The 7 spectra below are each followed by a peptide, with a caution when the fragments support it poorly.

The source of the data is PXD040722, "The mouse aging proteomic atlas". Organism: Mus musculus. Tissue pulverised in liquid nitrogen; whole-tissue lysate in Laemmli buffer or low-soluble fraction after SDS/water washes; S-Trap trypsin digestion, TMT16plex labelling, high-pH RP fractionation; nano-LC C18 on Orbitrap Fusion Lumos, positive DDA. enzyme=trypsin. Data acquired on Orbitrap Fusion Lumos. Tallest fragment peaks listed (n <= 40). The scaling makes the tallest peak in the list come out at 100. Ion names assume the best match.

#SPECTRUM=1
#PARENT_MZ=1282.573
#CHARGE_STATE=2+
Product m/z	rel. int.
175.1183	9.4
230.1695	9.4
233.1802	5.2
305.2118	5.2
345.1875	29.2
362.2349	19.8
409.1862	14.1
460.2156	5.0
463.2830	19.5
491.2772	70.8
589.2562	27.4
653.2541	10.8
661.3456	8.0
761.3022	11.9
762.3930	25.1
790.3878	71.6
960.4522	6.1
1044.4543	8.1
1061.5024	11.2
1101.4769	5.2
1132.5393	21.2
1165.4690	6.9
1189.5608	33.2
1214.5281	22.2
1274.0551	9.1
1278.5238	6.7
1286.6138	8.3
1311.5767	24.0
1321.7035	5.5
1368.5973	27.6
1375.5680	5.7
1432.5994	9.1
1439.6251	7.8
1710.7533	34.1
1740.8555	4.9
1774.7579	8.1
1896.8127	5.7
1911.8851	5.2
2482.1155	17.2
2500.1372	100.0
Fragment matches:
| m/z | ion |
|---|---|
| 175.1183 | y1 +R |
| 409.1862 | y3 +SM[Oxidation] |
| 653.2541 | y5 +ED |
| 1165.4690 | y11 |
| 1278.5238 | y12 +P[Oxidation] |
| 1375.5680 | y13 +P |
| 1432.5994 | y14 +G |
| 1774.7579 | y18 |
| 362.2349 | b1 +[TMTpro]-G |
| 491.2772 | b2 +E |
| 661.3456 | b4 +P[Oxidation]G |
| 790.3878 | b5 +E |
| 960.4522 | b7 +P[Oxidation]G |
| 1061.5024 | b8 +T |
| 1132.5393 | b9 +A |
| 1189.5608 | b10 +G |
| 1286.6138 | b11 +P |
| 1911.8851 | b18 |
| 345.1875 | y3-CH4SO |
| 460.2156 | y4-CH4SO |
| 589.2562 | y5-CH4SO |
| 761.3022 | y7-CH4SO |
| 1044.4543 | y10-CH4SO |
| 1101.4769 | y11-CH4SO |
| 1214.5281 | y12-CH4SO |
| 1311.5767 | y13-CH4SO |
| 1368.5973 | y14-CH4SO |
| 1710.7533 | y18-CH4SO |
| 1896.8127 | y20-CH4SO |
| 463.2830 | a2 |
| 762.3930 | a5 |
| 1274.0551 | precursor-NH3++ |
| 305.2118 | whole tag |
Best match: [TMTpro]-GEP[Oxidation]GEP[Oxidation]GTAGPP[Oxidation]GPSVGDEDSM[Oxidation]R
Certainty: more likely than not, 70%
Neutral mass: 2563.131 Da

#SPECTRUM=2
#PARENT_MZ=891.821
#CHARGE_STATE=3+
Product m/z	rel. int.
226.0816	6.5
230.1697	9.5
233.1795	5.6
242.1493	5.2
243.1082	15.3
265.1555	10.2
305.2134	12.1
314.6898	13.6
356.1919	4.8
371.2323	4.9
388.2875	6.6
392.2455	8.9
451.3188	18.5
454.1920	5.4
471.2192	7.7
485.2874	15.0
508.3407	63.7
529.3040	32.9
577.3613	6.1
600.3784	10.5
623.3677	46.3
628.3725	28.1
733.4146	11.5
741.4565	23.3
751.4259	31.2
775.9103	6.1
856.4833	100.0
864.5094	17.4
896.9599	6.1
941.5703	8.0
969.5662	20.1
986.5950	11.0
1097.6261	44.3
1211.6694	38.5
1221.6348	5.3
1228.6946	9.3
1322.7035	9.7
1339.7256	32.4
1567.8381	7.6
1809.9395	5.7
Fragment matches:
| m/z | ion |
|---|---|
| 451.3188 | y1 +K[TMTpro] |
| 508.3407 | y2 +G |
| 623.3677 | y3 +N[Deamidated] |
| 751.4259 | y4 +Q |
| 864.5094 | y5 +I |
| 1221.6348 | y8 +DNQ |
| 392.2455 | b1 +[TMTpro]-S |
| 529.3040 | b2 +H |
| 265.1555 | b2++ |
| 628.3725 | b3 +V |
| 314.6898 | b3++ |
| 741.4565 | b4 +L |
| 371.2323 | b4++ |
| 856.4833 | b5 +D |
| 969.5662 | b6 +L |
| 485.2874 | b6++ |
| 1097.6261 | b7 +Q |
| 1211.6694 | b8 +N |
| 1339.7256 | b9 +Q |
| 1567.8381 | b11 +LD |
| 1809.9395 | b13 +NQ |
| 733.4146 | y4-H2O |
| 1322.7035 | b9-NH3 |
| 775.9103 | b11-NH3++ |
| 896.9599 | b13-NH3++ |
| 600.3784 | a3 |
| 941.5703 | a6 |
| 242.1493 | internal LQ |
| 243.1082 | internal QN |
| 356.1919 | internal LQN |
| 471.2192 | internal DLQN |
| 305.2134 | whole tag |
Best match: [TMTpro]-SHVLDLQNQLDNQIQN[Deamidated]GK[TMTpro]
Certainty: almost certain, 99%
Neutral mass: 2672.441 Da

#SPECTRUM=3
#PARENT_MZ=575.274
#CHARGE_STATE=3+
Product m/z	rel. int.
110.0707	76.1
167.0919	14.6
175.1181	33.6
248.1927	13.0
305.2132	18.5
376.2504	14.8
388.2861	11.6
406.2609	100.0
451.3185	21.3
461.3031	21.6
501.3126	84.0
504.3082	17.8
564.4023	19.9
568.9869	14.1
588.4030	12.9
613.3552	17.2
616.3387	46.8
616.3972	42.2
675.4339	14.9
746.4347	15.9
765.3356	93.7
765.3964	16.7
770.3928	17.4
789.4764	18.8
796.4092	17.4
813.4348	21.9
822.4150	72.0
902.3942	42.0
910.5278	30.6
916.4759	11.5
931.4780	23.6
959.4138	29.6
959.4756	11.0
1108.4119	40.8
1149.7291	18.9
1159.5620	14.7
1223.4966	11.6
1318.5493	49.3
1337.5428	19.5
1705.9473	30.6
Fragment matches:
| m/z | ion |
|---|---|
| 175.1181 | y1 +R |
| 501.3126 | y4 +NVI |
| 616.3387 | y5 +N[+0.9840] |
| 765.3356 | y6 +C[+45.9877] |
| 902.3942 | y7 +H |
| 959.4138 | y8 +G |
| 1108.4119 | y9 +C[+45.9877] |
| 1318.5493 | y11 +PL |
| 406.2609 | b1 +[+304.2071]-T |
| 616.3972 | b3 +PL |
| 765.3964 | b4 +C[+45.9877] |
| 822.4150 | b5 +G |
| 959.4756 | b6 +H |
| 1223.4966 | b8 +C[+45.9877]N[+0.9840] |
| 1337.5428 | b9 +N |
| 588.4030 | a3 |
| 931.4780 | a6 |
| 110.0707 | Imm-H |
| 305.2132 | whole tag |
Best match: [+304.2071]-TPLC[+45.9877]GHC[+45.9877]N[+0.9840]NVIR
Certainty: highly likely, 90%
Neutral mass: 1722.800 Da

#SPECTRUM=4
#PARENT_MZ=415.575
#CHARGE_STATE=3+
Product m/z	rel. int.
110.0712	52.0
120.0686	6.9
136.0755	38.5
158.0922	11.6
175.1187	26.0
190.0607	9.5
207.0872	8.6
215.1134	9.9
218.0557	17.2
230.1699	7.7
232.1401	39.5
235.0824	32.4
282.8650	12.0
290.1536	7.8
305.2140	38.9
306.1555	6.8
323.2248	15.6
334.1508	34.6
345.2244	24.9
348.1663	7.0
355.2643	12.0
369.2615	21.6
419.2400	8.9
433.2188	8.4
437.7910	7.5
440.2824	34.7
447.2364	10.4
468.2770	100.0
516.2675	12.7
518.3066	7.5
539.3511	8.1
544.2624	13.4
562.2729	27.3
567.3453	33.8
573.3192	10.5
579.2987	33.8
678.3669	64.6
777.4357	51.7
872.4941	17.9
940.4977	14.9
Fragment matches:
| m/z | ion |
|---|---|
| 175.1187 | y1 +R |
| 232.1401 | y2 +G |
| 345.2244 | y3 +L |
| 579.2987 | y5 +N[Ammonia-loss]H |
| 290.1536 | y5++ |
| 678.3669 | y6 +V |
| 777.4357 | y7 +V |
| 468.2770 | b1 +[TMTpro]-Y |
| 567.3453 | b2 +V |
| 158.0922 | y1-NH3 |
| 215.1134 | y2-NH3 |
| 562.2729 | y5-NH3 |
| 440.2824 | a1 |
| 539.3511 | a2 |
| 207.0872 | internal N[Ammonia-loss]H-CO |
| 235.0824 | internal N[Ammonia-loss]H |
| 334.1508 | internal VN[Ammonia-loss]H |
| 348.1663 | internal N[Ammonia-loss]HL |
| 433.2188 | internal VVN[Ammonia-loss]H |
| 447.2364 | internal VN[Ammonia-loss]HL |
| 110.0712 | Imm-H |
| 136.0755 | Imm-Y |
| 305.2140 | whole tag |
Best match: [TMTpro]-YVVN[Ammonia-loss]HLGR
Certainty: more likely than not, 70%
Neutral mass: 1243.703 Da

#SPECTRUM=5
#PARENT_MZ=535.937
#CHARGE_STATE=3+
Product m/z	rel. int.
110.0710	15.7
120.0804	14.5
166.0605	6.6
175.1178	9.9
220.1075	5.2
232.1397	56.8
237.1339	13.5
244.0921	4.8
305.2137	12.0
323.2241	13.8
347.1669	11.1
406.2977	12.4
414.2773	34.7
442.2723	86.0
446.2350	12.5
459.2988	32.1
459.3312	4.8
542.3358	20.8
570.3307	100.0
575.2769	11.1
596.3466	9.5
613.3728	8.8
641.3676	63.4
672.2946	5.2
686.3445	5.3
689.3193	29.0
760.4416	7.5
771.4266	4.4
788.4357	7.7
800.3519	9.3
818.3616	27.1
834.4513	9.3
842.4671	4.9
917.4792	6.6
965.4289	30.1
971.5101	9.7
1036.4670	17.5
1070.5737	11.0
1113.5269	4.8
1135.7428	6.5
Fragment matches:
| m/z | ion |
|---|---|
| 175.1178 | y1 +R |
| 232.1397 | y2 +G |
| 347.1669 | y3 +N[Deamidated] |
| 446.2350 | y4 +V |
| 575.2769 | y5 +E |
| 689.3193 | y6 +N |
| 818.3616 | y7 +E |
| 965.4289 | y8 +F |
| 1036.4670 | y9 +A |
| 442.2723 | b1 +[TMTpro]-H |
| 570.3307 | b2 +Q |
| 641.3676 | b3 +A |
| 788.4357 | b4 +F |
| 917.4792 | b5 +E |
| 672.2946 | y6-NH3 |
| 800.3519 | y7-H2O |
| 414.2773 | a1 |
| 542.3358 | a2 |
| 613.3728 | a3 |
| 760.4416 | a4 |
| 244.0921 | internal EN |
| 110.0710 | Imm-H |
| 120.0804 | Imm-F |
| 305.2137 | whole tag |
Best match: [TMTpro]-HQAFENEVN[Deamidated]GR
Certainty: almost certain, 99%
Neutral mass: 1604.789 Da

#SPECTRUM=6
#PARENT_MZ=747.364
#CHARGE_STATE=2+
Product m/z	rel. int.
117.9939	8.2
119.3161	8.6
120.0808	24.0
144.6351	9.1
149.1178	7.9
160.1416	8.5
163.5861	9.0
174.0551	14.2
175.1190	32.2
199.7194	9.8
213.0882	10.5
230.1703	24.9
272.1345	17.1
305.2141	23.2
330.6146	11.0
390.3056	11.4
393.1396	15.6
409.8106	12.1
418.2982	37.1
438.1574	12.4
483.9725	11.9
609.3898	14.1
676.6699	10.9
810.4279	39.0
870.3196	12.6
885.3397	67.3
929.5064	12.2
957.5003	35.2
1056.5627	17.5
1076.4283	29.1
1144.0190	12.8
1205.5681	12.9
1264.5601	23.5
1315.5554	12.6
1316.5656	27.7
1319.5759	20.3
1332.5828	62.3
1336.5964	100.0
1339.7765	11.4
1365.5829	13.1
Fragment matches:
| m/z | ion |
|---|---|
| 175.1190 | y1 +R |
| 438.1574 | y3 +C[+45.9877]N |
| 1076.4283 | y8 |
| 418.2982 | b1 +[+304.2071]-L |
| 810.4279 | b4 +SSW[+31.9898] |
| 957.5003 | b5 +F |
| 1056.5627 | b6 +V |
| 1205.5681 | b7 +C[+45.9877] |
| 272.1345 | y2-NH3 |
| 885.3397 | y6-NH3 |
| 390.3056 | a1 |
| 929.5064 | a5 |
| 393.1396 | internal SSW[+31.9898] |
| 120.0808 | Imm-F |
| 305.2141 | whole tag |
Best match: [+304.2071]-LSSW[+31.9898]FVC[+45.9877]NR
Certainty: about even, 40%
Neutral mass: 1492.713 Da

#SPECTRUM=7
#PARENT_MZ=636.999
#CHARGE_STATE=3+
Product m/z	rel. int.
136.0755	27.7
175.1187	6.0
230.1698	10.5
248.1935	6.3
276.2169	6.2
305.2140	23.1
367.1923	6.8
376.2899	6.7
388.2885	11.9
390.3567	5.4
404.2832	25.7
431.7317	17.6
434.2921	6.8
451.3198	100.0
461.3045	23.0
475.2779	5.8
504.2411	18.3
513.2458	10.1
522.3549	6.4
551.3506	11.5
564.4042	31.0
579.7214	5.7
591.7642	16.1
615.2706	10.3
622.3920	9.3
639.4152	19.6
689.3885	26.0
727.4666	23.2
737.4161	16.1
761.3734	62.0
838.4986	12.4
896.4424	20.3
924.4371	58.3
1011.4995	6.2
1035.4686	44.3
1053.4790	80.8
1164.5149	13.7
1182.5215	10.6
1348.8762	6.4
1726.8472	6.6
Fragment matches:
| m/z | ion |
|---|---|
| 451.3198 | y1 +K[TMTpro] |
| 564.4042 | y2 +I |
| 727.4666 | y3 +Y |
| 404.2832 | b1 +[TMTpro]-V |
| 551.3506 | b2 +F |
| 622.3920 | b3 +A |
| 761.3734 | b4 +D[Cation:Al] |
| 924.4371 | b5 +Y |
| 1053.4790 | b6 +E |
| 1182.5215 | b7 +E |
| 434.2921 | y1-NH3 |
| 838.4986 | y4-H2O |
| 1035.4686 | b6-H2O |
| 1164.5149 | b7-H2O |
| 376.2899 | a1 |
| 896.4424 | a5 |
| 136.0755 | Imm-Y |
| 305.2140 | whole tag |
Best match: [TMTpro]-VFADYEEYIK[TMTpro] with an aluminium ion in place of three protons (+23.958 Da) (unlocalised)
Certainty: highly likely, 90%
Neutral mass: 1907.975 Da